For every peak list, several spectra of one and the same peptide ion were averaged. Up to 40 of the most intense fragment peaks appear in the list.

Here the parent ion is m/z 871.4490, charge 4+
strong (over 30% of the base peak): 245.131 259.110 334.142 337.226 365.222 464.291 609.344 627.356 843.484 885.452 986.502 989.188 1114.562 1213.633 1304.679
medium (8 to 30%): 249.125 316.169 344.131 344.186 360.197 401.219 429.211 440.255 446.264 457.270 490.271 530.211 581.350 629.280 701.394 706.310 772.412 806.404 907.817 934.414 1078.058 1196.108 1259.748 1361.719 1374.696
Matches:
#1 EFGLAPFLPDQIHFVHSQELLSRYPDLDAK | about even
Fragment ions: 446.264 [y4]; 1078.058 [y18++]; 1304.679 [y22++]; 907.817 [y23+++]; 989.188 [y25+++]; 334.142 [b3]; 259.110 [b2-H2O]; 249.125 [a2]; 316.169 [internal-APF]

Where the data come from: The sample is from Escherichia coli. These are HCD spectra.